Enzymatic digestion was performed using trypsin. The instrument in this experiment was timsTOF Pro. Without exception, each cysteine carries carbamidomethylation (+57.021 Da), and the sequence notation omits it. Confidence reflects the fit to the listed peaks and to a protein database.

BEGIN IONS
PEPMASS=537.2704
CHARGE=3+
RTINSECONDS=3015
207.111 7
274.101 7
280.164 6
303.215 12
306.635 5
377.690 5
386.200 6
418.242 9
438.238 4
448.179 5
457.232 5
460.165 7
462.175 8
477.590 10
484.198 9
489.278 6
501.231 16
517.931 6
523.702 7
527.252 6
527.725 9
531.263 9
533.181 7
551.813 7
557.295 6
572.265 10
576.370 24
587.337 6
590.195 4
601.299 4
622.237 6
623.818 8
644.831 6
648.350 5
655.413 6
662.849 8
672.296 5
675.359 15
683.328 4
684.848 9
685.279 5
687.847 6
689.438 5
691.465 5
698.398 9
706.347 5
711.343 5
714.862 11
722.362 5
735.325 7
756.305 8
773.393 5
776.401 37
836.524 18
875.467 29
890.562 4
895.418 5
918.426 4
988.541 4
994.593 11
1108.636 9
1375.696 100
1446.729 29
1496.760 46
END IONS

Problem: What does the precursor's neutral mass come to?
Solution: That works out to 1608.789 Da: (m/z − 1.00728) × 3.

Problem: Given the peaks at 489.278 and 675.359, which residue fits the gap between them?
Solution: Subtraction gives 186.081, which matches the residue mass of tryptophan (W) (186.079).

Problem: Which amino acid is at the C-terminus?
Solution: R = arginine.

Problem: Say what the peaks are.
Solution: a(2) 207.111, int(SGE) 274.101, y(2) 303.215, y(3) 418.242, y(7) 2+ 438.238, y(4) 489.278, p-H2O 3+ 531.263, y(9) 2+ 551.813, b(6) 622.237, y(11) 2+ 644.831, y(5) 675.359, y(13)-H2O 2+ 714.862, b(7) 735.325, y(6) 776.401, y(7) 875.467, b(9)-NH3 918.426, y(8) 988.541, y(12) 1375.696, y(13) 1446.729

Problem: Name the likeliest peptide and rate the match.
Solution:
* YASGENLVTWADKR [99%]